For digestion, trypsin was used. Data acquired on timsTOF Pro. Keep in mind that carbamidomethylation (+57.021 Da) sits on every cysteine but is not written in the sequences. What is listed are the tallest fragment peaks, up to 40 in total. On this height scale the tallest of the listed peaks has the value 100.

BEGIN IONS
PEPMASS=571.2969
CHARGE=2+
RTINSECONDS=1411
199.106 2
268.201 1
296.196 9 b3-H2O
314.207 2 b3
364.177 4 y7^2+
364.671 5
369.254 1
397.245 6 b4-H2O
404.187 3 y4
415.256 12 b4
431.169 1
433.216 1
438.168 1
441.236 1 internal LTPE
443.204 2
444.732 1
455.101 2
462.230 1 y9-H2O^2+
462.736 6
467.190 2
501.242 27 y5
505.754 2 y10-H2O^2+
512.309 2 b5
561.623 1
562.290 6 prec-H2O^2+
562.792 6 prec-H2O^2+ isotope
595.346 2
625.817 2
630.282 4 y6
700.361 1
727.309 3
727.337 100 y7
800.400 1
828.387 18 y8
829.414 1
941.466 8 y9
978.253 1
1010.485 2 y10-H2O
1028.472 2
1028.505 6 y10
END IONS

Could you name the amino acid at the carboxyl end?
The residue is arginine (R).

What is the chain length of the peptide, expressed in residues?
11 residues.

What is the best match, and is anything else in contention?
- ISLTPEPGGDR [very high]